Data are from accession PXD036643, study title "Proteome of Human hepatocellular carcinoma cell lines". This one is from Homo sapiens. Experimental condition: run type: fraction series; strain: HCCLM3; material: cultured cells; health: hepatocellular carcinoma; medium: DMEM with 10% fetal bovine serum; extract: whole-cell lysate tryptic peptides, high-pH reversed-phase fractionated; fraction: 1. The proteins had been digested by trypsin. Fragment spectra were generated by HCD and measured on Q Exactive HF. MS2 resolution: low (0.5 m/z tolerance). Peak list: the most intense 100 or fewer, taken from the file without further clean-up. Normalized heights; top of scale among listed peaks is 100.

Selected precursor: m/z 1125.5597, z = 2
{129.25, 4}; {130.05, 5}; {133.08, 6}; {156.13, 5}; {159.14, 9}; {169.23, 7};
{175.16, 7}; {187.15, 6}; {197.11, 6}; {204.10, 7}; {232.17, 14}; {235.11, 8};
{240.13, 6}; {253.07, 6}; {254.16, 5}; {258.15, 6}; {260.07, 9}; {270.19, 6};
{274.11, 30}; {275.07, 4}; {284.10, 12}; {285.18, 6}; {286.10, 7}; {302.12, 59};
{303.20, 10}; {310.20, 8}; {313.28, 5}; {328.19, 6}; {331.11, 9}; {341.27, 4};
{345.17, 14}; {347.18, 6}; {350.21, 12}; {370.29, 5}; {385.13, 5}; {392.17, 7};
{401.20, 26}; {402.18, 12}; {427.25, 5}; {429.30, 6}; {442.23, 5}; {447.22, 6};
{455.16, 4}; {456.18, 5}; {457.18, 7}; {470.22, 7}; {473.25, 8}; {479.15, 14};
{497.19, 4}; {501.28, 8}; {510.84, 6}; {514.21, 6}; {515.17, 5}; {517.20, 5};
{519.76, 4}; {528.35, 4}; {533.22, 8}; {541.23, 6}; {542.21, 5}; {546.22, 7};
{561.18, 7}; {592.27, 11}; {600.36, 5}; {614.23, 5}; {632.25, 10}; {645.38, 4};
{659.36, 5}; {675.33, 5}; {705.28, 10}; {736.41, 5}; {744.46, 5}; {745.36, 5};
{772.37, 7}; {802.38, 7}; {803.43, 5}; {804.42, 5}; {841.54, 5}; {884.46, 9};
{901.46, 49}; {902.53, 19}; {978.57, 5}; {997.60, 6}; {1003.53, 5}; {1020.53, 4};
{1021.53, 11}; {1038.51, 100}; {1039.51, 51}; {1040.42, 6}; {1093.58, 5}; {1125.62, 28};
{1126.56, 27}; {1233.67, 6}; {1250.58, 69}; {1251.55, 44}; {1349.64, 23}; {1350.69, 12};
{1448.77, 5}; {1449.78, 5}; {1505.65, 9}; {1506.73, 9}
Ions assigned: 175.16 (y_1); 392.17 (y_3); 479.15 (y_4); 592.27 (y_5); 705.28 (y_6); 804.42 (y_7); 901.46 (y_8); 1038.51 (y_9); 1250.58 (y_11); 1448.77 (y_13); 1505.65 (y_14); 302.12 (b_2); 401.20 (b_3); 561.18 (b_4); 632.25 (b_5); 802.38 (b_7); 884.46 (y_8-NH3); 1020.53 (y_9-H2O); 1021.53 (y_9-NH3); 1233.67 (y_11-NH3); 284.10 (b_2-H2O); 614.23 (b_5-H2O); 274.11 (a_2); 533.22 (a_4); 1349.64 (y_12 or b_12); 159.14 (W immonium); 803.43 (b_7 13C); 902.53 (y_8 13C); 1039.51 (y_9 13C); 1251.55 (y_11 13C); 1449.78 (y_13 13C); 1506.73 (y_14 13C)
Peptide matches:
1) DWVC[+57.0215]ALGVVPDHPVLLSGC[+57.0215]R | 99%
Modified residues: carbamidomethylation on C4 and carbamidomethylation on C19
Formula: C99H156N28O28S2
Calculated mass: 2249.1085 Da
Intensity explained: 58%
Backbone bonds with an ion: 15 of 19
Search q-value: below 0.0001
From protein: Kinesin-like protein KIF21A (KIF21A, Q7Z4S6)
Residues: 1585-1604
Organism: Homo sapiens
Measured neutral mass: 2249.105 Da